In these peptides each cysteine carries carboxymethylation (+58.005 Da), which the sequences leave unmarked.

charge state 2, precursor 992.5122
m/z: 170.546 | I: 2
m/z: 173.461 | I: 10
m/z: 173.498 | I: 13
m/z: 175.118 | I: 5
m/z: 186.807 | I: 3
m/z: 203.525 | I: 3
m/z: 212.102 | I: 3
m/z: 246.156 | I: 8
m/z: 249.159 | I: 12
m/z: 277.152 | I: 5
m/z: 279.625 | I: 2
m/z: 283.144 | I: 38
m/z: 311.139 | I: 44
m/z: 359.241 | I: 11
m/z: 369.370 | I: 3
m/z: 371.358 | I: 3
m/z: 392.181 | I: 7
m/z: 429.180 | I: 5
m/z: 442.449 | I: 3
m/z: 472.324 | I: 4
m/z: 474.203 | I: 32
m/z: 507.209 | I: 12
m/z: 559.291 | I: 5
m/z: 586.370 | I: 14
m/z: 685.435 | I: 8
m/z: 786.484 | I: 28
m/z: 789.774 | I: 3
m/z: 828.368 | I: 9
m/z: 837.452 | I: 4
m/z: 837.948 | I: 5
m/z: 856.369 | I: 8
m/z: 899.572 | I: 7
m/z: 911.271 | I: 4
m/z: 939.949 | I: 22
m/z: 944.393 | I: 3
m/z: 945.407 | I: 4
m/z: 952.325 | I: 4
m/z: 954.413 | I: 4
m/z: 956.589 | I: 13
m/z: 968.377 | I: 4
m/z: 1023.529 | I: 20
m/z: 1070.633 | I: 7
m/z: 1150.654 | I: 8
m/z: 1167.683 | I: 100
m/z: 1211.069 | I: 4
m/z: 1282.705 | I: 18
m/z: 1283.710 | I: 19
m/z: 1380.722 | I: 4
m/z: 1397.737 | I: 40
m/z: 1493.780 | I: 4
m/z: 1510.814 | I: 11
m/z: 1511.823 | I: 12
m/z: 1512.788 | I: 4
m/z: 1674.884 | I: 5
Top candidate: FYYIDDPNGLTVNIIAR
Match probability: 99%
Mods: none
Formula: C92H138N22O27
Calculated mass: 1983.0102 Da
Precursor mass error: -0.2 ppm
Backbone bonds with an ion: 15 of 16
Fragment assignments:
175.118  y1
212.102  internal-PN
246.156  y2
249.159  internal-YI-CO
277.152  internal-YI
283.144  a2
311.139  b2
359.241  y3
392.181  internal-YID
472.324  y4
474.203  b3
507.209  internal-YIDD
586.370  y5
685.435  y6
786.484  y7
837.452  y15++
837.948  y15++ isotope
899.572  y8
956.589  y9
1070.633  y10
1150.654  y11-NH3
1167.683  y11
1282.705  y12
1283.710  y12 isotope
1380.722  y13-NH3
1397.737  y13
1493.780  y14-NH3
1510.814  y14
1511.823  y14 isotope

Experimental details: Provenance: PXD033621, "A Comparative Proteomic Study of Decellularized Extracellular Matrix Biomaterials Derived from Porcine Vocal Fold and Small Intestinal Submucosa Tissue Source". The sample comes from Sus scrofa. Vocal fold dECM made by NaCl lysis, nuclease and isopropanol washes, then cryomilling. Lysates run as a single stacking gel band, reduced with DTT, alkylated with iodoacetic acid, trypsin digested. Nano-LC C18 3 h gradient, Orbitrap Fusion, HCD top speed. Recorded for this sample: material: small intestinal submucosa; treatment: decellularized (commercial). The digesting enzyme was trypsin. Instrument | Orbitrap Fusion.